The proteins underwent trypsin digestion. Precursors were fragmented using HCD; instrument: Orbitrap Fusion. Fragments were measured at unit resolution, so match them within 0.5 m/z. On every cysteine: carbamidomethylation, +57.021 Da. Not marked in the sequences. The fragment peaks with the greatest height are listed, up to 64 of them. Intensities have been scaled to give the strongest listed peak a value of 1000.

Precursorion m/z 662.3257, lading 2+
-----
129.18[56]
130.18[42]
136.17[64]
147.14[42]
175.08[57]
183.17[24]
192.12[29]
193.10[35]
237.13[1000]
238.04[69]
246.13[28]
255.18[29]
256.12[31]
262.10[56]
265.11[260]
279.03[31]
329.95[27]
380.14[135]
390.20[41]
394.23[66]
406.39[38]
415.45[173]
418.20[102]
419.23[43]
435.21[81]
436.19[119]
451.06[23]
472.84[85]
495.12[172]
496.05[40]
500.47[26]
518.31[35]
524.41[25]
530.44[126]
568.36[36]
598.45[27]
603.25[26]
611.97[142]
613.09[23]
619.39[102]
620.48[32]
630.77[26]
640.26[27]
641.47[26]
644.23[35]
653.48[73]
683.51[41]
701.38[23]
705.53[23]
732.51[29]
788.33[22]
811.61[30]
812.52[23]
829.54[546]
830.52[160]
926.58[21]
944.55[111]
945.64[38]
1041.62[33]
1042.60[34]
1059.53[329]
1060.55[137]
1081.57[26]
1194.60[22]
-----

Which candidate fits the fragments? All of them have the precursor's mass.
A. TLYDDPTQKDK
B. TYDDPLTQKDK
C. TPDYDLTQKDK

Answer: B

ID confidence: 0.99
Interpreted peaks: 147.14 [y1 +K]; 262.10 [y2 +D]; 390.20 [y3 +K]; 518.31 [y4 +Q]; 619.39 [y5 +T]; 732.51 [y6 +L]; 829.54 [y7 +P]; 415.45 [y7(2+)]; 944.55 [y8 +D]; 472.84 [y8(2+)]; 1059.53 [y9 +D]; 530.44 [y9(2+)]; 611.97 [y10(2+) +Y]; 265.11 [b2 +TY]; 380.14 [b3 +D]; 495.12 [b4 +D]; 129.18 [y1-H2O]; 926.58 [y8-H2O]; 1042.60 [y9-NH3]; 788.33 [b7-H2O]; 237.13 [a2]; 653.48 [precursor-H2O(2+)]; 136.17 [imm. Y]; 496.05 [b4+i]; 620.48 [y5+i]; 830.52 [y7+i]; 945.64 [y8+i]; 1060.55 [y9+i]